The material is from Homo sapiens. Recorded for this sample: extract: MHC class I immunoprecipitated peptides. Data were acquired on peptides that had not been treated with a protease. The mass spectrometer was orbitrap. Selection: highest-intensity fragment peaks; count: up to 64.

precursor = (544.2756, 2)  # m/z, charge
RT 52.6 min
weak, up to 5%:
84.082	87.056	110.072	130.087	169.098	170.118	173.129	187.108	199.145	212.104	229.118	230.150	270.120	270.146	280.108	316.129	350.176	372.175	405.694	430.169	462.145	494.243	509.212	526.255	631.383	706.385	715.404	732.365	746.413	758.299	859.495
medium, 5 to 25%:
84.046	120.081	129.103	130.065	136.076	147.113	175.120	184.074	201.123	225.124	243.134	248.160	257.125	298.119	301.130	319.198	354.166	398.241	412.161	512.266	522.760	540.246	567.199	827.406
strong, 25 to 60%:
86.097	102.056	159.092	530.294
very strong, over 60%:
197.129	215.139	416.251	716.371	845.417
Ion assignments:
y1+ +K 147.113
y2+ +T 248.160
y3+ +A 319.198
y4+ +P 416.251
y5+ +N 530.294
y6+ +W 716.371
y7+ +E 845.417
b2+ +EI 243.134
b3+ +E 372.175
y1-H2O+ 129.103
y1-NH3+ 130.087
y2-H2O+ 230.150
y4-H2O+ 398.241
y6-NH3++ 350.176
y7-H2O+ 827.406
b2-H2O+ 225.124
b3-H2O+ 354.166
b4-H2O+ 540.246
a1+ 102.056
a2+ 215.139
PA internal 169.098
NP internal 212.104
PAT internal 270.146
EW-H2O internal 298.119
WN internal 301.130
EW internal 316.129
EWN-H2O internal 412.161
EWN internal 430.169
E-H2O immonium 84.046
K-NH3 immonium 84.082
L/I immonium 86.097
N immonium 87.056
W immonium 159.092
Top candidate: EIEWNPATK
ID confidence: 0.99
Molecular formula: C49H74N12O16
Matched intensity: 77%
Bond coverage: 7 of 8
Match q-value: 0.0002
Protein match: Centromere-associated protein E (CENPE, Q02224)
Location: 481-489
Precursor neutral mass: 1086.537 Da
Order not fixed by the main ion series: E1-I2